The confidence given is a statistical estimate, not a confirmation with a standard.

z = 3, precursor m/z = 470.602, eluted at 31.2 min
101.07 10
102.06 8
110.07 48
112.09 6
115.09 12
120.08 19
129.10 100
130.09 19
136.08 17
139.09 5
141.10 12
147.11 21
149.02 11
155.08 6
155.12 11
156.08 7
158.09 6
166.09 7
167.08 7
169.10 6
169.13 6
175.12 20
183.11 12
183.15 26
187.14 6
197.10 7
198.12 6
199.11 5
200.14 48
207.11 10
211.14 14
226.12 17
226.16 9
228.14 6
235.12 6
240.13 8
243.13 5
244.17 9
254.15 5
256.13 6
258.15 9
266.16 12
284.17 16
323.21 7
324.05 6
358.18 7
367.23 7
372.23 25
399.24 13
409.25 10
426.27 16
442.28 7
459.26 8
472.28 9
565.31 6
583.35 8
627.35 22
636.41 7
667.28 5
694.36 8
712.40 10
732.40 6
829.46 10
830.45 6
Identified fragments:
101.07: Imm-Q
129.10: y1-18
130.09: y1-17
147.11: y1
198.12: b2-18
199.11: b2-17
258.15: y2-17
372.23: y3
409.25: b4-17
426.27: b4
459.26: y4
627.35: y6
636.41: b6
Best hit: SKPIPIM[+15.9949]PASPQK (99%)
Modified residues: oxidation on M7
Theoretical neutral mass: 1408.7748 Da
Matched intensity: 32%
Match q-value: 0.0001
Species: Homo sapiens

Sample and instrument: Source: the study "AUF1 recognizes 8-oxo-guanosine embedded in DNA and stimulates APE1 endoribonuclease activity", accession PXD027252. Sample: Homo sapiens. The enzyme used for digestion was trypsin. Instrument = Q Exactive; fragmentation = HCD.